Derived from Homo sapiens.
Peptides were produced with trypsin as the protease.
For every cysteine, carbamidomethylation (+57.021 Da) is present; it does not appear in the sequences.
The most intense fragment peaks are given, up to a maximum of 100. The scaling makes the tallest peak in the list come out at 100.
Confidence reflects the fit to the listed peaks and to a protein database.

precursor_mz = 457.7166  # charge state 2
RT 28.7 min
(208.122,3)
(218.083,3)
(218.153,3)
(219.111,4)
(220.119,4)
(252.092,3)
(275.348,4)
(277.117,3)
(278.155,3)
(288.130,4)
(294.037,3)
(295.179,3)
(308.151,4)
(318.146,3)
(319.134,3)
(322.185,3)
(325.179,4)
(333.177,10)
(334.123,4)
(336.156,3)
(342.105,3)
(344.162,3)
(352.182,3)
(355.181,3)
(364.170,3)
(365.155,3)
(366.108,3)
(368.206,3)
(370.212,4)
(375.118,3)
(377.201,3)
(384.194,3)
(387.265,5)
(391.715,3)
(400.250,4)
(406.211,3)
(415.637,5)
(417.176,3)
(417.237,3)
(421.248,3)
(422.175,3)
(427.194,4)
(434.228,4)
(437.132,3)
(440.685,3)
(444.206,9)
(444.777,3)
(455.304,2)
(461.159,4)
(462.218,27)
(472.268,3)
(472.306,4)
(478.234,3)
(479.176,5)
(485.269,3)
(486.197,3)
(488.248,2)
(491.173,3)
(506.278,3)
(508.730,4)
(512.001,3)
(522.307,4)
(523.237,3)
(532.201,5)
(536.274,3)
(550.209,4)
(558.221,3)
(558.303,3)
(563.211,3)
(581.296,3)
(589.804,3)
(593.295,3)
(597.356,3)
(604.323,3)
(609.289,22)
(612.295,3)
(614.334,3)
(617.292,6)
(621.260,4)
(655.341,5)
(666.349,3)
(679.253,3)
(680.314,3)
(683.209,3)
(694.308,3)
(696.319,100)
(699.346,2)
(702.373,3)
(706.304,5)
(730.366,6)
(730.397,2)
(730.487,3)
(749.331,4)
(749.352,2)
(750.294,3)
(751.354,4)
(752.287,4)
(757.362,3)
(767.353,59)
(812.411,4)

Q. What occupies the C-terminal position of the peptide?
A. Lysine [K].

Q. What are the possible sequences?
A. FASFEDAK (confidence 99%)

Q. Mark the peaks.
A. 696.319 is y6, 767.353 is y7, 462.218 is y4, 609.289 is y5, 333.177 is y3, 444.206 is y4-18, 479.176 is SFED internal, 219.111 is b2, 288.130 is b3-18, 278.155 is a3, 277.117 is FE internal, 218.153 is y2, 749.352 is y7-18

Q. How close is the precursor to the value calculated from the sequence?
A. Error in ppm: +0.5 (calculated m/z 457.7164).

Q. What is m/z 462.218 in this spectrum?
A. mz=462.218; ion=y4; description=the last 4 residues (EDAK), charge 1+